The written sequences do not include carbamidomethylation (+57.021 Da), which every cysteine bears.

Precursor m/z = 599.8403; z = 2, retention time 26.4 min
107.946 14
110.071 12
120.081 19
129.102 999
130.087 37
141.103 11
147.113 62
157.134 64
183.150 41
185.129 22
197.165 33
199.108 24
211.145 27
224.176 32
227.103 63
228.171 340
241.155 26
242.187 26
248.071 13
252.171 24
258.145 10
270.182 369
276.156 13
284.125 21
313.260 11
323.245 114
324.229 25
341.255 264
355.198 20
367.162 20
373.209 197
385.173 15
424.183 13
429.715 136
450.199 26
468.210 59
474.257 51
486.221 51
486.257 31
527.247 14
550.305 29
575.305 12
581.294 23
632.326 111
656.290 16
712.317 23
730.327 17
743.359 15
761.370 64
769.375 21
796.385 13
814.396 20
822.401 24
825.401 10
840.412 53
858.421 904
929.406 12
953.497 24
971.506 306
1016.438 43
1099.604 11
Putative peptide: VKLPEGTTPEK [99%]
Elemental formula: C53H91N13O18
Precursor mass error: +4.6 ppm
Backbone bonds with an ion: 10 of 10
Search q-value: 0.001
From protein: Serotransferrin (Tf, Q921I1)
Organism: Mus musculus
Observed mass: 1197.666 Da
Order not shown by the fragments: none
Peak identities:
ion	m/z
y1-H2O	129.102
y1-NH3	130.087
y1	147.113
internal TP	199.108
b2-NH3	211.145
internal PE	227.103
b2	228.171
internal KL	242.187
y2-H2O	258.145
y2	276.156
internal PEG	284.125
a3	313.260
b3-H2O	323.245
b3-NH3	324.229
b3	341.255
y3-H2O	355.198
y3	373.209
internal PEGT	385.173
y8^2	429.715
y4	474.257
internal PEGTT	486.221
y9^2	486.257
y10^2	550.305
y5	575.305
y6	632.326
y7-H2O	743.359
y7	761.370
y8-H2O	840.412
y8	858.421
y9-H2O	953.497
y9	971.506
y10	1099.604

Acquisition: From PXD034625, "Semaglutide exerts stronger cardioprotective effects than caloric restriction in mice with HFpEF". The sample was sourced from Mus musculus. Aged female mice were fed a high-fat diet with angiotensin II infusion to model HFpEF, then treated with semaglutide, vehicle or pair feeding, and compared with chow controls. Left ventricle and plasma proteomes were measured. Protease for the digest: trypsin. The data were collected using HCD fragmentation.